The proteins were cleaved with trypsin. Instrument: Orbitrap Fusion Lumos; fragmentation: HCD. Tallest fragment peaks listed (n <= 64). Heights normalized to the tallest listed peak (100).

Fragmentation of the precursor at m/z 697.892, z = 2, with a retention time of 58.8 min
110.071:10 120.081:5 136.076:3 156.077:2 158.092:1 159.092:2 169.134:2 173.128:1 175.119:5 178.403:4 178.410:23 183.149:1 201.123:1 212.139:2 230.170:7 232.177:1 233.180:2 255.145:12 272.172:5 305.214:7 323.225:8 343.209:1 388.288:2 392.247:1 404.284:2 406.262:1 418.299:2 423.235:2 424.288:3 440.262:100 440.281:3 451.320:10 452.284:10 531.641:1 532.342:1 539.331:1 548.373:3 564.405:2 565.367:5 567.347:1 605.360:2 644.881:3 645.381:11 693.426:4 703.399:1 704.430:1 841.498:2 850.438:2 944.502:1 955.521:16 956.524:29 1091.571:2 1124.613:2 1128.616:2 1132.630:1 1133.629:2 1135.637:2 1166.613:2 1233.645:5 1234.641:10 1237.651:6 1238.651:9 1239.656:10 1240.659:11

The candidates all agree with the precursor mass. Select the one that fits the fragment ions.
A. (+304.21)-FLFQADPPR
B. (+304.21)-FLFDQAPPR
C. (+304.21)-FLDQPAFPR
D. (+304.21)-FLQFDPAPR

Option D. Matches among the b and y ions: 4 for A, 6 for B, 4 for C and 8 for D.

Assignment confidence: 99%
Fragment ions:
m/z 120.081: imm. F
m/z 158.092: y1-NH3
m/z 175.119: y1
m/z 255.145: y2-NH3
m/z 272.172: y2
m/z 305.214: intact tag
m/z 343.209: y3
m/z 423.235: y4-NH3
m/z 424.288: a1
m/z 440.262: y4
m/z 452.284: b1
m/z 565.367: b2
m/z 693.426: b3
m/z 955.521: b5